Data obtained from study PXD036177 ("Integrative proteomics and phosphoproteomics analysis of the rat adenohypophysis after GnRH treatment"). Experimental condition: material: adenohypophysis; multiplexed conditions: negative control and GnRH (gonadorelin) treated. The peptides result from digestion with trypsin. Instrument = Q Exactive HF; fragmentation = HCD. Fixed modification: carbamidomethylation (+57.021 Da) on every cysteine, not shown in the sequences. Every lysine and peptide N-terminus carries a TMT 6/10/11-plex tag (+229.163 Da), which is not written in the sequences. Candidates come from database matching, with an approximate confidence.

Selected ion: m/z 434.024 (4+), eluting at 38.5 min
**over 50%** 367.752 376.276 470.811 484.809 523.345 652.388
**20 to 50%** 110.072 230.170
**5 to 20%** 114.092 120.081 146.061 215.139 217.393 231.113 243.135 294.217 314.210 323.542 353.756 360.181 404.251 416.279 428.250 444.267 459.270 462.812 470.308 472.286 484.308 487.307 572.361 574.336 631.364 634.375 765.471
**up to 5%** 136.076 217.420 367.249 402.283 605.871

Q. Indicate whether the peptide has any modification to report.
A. No reportable modification.

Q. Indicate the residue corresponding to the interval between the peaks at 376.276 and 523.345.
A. Here the gap is 147.069, a match for phenylalanine (F) with its residue mass of 147.068.

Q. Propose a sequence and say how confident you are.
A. KFPHLEFK (prob. 0.99)

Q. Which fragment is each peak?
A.
484.809  b4²⁺
367.752  b2²⁺
523.345  y2
652.388  y3
376.276  y1
110.072  Imm-H
230.170  tag ion
120.081  Imm-F
416.279  b3²⁺
634.375  y3-H2O
323.542  b4³⁺
215.139  int(LE-CO)
765.471  y4
243.135  int(LE)
294.217  b1²⁺
404.251  b6³⁺
605.871  b6²⁺

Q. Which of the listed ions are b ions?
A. b1, b2, b3, b4 and b6.

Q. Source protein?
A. Porphobilinogen deaminase (Hmbs, P19356), residues 157 to 164.